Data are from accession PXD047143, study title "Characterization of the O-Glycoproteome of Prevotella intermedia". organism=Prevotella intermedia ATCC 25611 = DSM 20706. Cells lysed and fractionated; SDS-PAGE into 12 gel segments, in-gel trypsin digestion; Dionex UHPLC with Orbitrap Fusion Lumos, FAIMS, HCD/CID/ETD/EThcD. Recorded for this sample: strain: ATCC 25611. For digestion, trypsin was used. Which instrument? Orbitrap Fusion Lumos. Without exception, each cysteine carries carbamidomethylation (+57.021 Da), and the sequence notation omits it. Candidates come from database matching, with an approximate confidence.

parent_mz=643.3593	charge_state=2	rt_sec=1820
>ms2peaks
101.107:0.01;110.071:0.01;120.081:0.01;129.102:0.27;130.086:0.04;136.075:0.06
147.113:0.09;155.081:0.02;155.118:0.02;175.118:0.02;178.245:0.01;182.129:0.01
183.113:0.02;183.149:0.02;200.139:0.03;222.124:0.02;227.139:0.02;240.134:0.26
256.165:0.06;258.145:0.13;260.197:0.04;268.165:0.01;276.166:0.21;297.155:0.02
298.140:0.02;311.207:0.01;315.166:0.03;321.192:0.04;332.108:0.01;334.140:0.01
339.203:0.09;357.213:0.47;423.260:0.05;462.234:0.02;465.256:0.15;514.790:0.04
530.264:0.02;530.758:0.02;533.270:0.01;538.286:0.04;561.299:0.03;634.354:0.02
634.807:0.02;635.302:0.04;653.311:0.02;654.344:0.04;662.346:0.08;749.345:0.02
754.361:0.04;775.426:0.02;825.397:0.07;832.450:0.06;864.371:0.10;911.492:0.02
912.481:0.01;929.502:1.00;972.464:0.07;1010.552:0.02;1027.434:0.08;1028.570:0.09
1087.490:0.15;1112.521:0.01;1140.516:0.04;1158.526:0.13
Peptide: EKVPGITGIDTR
Certainty: 0.99
PTMs: none | Formula: C55H96N16O19 | Theoretical neutral mass: 1284.7038 Da | Precursor mass error: +0.2 ppm | Matched intensity: 60% | Bonds covered: 8 of 11 | Species: Prevotella intermedia | Stretches of unproven order: E1-K2, G8-D10
Peaks accounted for: y1+ at 175.12 | y2+ at 276.17 | y5+ at 561.30 | y6+ at 662.35 | y7+ at 775.43 | y8+ at 832.45 | y9+ at 929.50 | y9++ at 465.26 | y10+ at 1028.57 | y10++ at 514.79 | b2+ at 258.15 | b3+ at 357.21 | b10+ at 1010.55 | y9-H2O+ at 911.49 | y9-NH3+ at 912.48 | b2-H2O+ at 240.13 | b3-H2O+ at 339.20 | parent-H2O++ at 634.35 | internal PG at 155.08 | internal PGI at 268.17 | immonium K at 101.11
Likely co-fragmented peptide: KADFATDDYLK/2 at m/z 643.81, with y1+ at 147.11 | b2+ at 200.14 | y2+ at 260.20 | b3+ at 315.17 | y3+ at 423.26 | b4+ at 462.23 | b5+ at 533.27 | y4+ at 538.29 | y5+ at 653.31 | b7+ at 749.35 | y6+ at 754.36 | y7+ at 825.40 | b8+ at 864.37 | y8+ at 972.46 | b9+ at 1027.43 | y9+ at 1087.49 | b10+ at 1140.52 | y10+ at 1158.53